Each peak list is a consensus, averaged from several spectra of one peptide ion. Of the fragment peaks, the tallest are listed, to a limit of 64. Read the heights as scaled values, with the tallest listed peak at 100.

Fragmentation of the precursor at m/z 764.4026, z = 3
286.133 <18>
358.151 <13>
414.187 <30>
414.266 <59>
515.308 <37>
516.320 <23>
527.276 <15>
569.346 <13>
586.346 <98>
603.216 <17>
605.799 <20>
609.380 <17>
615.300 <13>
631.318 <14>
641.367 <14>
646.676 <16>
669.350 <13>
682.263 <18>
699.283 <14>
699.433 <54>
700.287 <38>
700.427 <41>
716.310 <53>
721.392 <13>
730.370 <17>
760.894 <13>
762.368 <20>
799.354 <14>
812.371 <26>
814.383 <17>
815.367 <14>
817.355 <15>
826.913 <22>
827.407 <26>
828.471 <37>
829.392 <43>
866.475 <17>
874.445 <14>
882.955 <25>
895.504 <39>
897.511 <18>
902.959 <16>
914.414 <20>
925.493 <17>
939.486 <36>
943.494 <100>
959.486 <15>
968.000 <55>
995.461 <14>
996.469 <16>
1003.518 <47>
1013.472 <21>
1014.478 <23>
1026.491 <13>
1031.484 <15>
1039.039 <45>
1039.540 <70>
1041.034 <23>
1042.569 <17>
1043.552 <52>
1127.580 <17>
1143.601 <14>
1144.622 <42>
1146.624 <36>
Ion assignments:
1039.540: y18++ isotope
968.000: y16++
1003.518: y17++
1039.039: y18++
939.486: y15++
414.187: b5
882.955: y14++
286.133: b3
866.475: y7
609.380: y5
959.486: y16-NH3++
527.276: b6
874.445: y14-NH3++
669.350: y17+++
Suggested sequence: DVAAGLLYLHEGWEQVVVHR
P(correct): 90%
Modified residues: none
Chemical formula: C105H159N29O29
Theoretical neutral mass: 2290.1859 Da
Share of listed intensity explained: 24%
Backbone bonds with an ion: 7 of 19
Order taken from the database: D1-V2, L7-W13, E14-Q15, V16-R20

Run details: Taxonomy: Zea mays. Fragmentation type: CID.